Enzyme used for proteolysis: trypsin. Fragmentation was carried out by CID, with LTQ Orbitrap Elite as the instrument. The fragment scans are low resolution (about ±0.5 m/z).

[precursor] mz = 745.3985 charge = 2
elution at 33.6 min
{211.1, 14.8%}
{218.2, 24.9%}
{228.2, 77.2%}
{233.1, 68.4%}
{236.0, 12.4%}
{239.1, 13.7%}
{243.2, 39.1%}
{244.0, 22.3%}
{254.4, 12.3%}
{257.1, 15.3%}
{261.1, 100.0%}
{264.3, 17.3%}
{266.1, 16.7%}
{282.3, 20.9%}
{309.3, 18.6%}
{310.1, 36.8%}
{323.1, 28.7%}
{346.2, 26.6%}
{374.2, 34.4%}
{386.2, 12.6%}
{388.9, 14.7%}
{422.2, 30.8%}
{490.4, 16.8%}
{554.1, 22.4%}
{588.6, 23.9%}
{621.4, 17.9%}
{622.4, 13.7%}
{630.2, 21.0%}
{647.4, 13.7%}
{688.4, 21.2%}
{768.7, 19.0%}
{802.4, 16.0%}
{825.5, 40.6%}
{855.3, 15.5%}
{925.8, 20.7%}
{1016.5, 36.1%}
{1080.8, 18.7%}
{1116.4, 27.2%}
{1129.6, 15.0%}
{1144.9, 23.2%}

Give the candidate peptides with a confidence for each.
M(ox)LIQYHLTQQAK (confidence 0.99)

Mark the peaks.
218.2 [y_2] | 233.1 [a_2] | 243.2 [b_2-H2O] | 261.1 [b_2] | 346.2 [y_3 or a_3] | 374.2 [b_3] | 647.4 [b_5-H2O] | 688.4 [y_6] | 802.4 [b_6] | 825.5 [y_7] | 1016.5 [b_8]

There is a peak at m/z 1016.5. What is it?
You are looking at b_8 at m/z 1016.5, which corresponds to the first 8 residues (MLIQYHLT), charge 1+.

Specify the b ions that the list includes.
b2, b3, b6 and b8.

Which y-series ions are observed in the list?
y2, y6 and y7.